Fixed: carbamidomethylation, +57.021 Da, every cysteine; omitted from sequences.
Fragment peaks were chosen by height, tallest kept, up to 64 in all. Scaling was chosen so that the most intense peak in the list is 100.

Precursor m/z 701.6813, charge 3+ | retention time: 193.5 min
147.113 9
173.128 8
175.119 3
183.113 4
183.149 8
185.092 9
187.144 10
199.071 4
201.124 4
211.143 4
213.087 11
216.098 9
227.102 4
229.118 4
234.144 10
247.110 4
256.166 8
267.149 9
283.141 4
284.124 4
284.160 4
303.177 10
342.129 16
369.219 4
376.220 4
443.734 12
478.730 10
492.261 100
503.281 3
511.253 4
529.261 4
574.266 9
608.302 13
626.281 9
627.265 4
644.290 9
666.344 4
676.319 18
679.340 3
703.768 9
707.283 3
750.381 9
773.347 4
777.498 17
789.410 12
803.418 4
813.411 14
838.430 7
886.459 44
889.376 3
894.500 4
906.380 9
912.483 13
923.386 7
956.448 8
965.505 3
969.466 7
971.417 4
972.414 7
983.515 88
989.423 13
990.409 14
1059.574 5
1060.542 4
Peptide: QATLDDFDTLPPLGQDAASK - confident, 99%
PTMs: none; Bond coverage: 10 of 19; Taxon: Homo sapiens; Observed mass: 2102.022 Da
Marked peaks: 147.113 y1, 183.149 int(LP-CO), 201.124 int(LD-CO), 211.143 int(LP), 229.118 int(LD), 234.144 y2, 283.141 b3-H2O, 284.124 b3-NH3, 376.220 y4, 443.734 y9++, 492.261 y10++, 511.253 b5-H2O, 529.261 b5, 608.302 int(PPLGQD), 626.281 b6-H2O, 627.265 b6-NH3, 644.290 b6, 676.319 y7, 773.347 b7-H2O, 789.410 y8, 886.459 y9, 906.380 b8, 965.505 y10-H2O, 983.515 y10, 989.423 b9-H2O, 990.409 b9-NH3

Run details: Species of origin: Homo sapiens. Sample conditions: material: peripheral blood mononuclear cell nuclear extract; treatment: none (nuclear proteome); extract: nuclear extract, FASP digest; method: label-free, UPS2 spike-in. Fragmentation method: HCD.